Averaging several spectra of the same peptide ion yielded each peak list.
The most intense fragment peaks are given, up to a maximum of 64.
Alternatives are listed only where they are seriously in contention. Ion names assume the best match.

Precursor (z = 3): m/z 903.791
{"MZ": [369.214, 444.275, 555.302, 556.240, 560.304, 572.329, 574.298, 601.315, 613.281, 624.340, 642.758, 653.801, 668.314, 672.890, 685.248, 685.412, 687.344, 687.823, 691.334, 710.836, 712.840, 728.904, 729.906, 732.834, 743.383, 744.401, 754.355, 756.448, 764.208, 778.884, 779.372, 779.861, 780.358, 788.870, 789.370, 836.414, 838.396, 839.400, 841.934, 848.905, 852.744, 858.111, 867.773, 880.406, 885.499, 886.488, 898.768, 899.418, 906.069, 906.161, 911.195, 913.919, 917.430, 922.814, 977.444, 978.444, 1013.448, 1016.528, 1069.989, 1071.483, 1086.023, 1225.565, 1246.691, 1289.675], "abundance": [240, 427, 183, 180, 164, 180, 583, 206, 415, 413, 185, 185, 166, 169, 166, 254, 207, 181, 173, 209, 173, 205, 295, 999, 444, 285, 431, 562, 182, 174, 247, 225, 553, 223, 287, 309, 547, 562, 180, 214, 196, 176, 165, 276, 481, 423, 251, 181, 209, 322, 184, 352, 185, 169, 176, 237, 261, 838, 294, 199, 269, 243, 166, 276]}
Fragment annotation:
y(4): 444.275
y(5) +Q: 572.329
y(6) +I: 685.412
y(7) +A: 756.448
y(8) +E: 885.499
y(9) +M: 1016.528
y(12) +SSV: 1289.675
y(14)^2 +PV: 743.383
b(8): 880.406
b(13)^2: 710.836
b(14)^2 +S: 754.355
b(18)^2: 977.444
b(23)^2: 1225.565
y(5)-17: 555.302
y(16)-18^2: 841.934
b(15)-18^2: 788.870
b(16)-18^2: 838.396
b(15)-18^2+i: 789.370
y(8)+i: 886.488
Peptide call: AVEC[Carbamidomethyl]LHGIEQSPVSSVMEAIQPSLK - 0.90
Mods: carbamidomethylation on C4 | Molecular formula: C116H193N31O39S2 | Share of listed intensity explained: 36% | Cleavages seen: 11 of 24 | Residues the ladder does not order: A1-I8, E9-S11, P12-V13, S15-V16, P22-S23, L24-K25

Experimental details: Source species: Zea mays. Fragmentation by CID.